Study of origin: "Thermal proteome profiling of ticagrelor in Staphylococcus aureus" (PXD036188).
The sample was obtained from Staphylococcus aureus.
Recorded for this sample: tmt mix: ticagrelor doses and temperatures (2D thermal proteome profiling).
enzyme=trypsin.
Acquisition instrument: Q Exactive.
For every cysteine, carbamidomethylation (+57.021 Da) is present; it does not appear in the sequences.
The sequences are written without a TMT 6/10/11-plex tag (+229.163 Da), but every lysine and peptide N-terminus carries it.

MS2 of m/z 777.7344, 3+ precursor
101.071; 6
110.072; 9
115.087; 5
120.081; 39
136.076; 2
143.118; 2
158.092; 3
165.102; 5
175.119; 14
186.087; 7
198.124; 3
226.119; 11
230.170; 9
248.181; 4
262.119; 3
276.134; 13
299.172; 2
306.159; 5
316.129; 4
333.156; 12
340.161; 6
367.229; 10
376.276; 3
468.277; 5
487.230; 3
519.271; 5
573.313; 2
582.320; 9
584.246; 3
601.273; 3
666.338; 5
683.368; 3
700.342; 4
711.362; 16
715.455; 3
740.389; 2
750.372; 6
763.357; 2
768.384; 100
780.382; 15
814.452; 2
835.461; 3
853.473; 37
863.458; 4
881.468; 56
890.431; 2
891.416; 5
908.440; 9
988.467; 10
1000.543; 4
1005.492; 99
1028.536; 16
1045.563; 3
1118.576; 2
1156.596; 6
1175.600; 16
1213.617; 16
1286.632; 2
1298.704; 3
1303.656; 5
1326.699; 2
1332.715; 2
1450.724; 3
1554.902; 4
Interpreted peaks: 175.12 is y(1), 306.16 is y(2), 519.27 is y(4), 666.34 is y(5), 780.38 is y(6), 908.44 is y(7), 1005.49 is y(8), 1118.58 is y(9), 1175.60 is y(10), 1303.66 is y(11), 1450.72 is y(12), 367.23 is b(1), 468.28 is b(2), 582.32 is b(3), 711.36 is b(4), 768.38 is b(5), 881.47 is b(6), 1028.54 is b(7), 1156.60 is b(8), 1213.62 is b(9), 1326.70 is b(10), 158.09 is y(1)-NH3, 763.36 is y(6)-NH3, 891.42 is y(7)-NH3, 988.47 is y(8)-NH3, 1286.63 is y(11)-NH3, 750.37 is b(5)-H2O, 863.46 is b(6)-H2O, 683.37 is a(4), 740.39 is a(5), 853.47 is a(6), 1000.54 is a(7), 1298.70 is a(10), 186.09 is internal QG, 198.12 is internal PQ-CO, 226.12 is internal PQ, 262.12 is internal NF, 276.13 is internal FQ, 299.17 is internal QGL, 333.16 is internal FQG, 340.16 is internal PQN, 487.23 is internal PQNF, 601.27 is internal PQNFN, 700.34 is internal PQNFNV, 101.07 is immonium Q, 110.07 is immonium H, 120.08 is immonium F, 230.17 is intact tag
Best match: HTNEGIFQGLPQNFNVMR
Probability: 0.99
Formula: C100[13C]4H160N29[15N]O29S
Calculated monoisotopic mass: 2330.1793 Da
Mass error: +0.9 ppm
Intensity explained: 92%
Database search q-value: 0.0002
Neutral mass: 2330.181 Da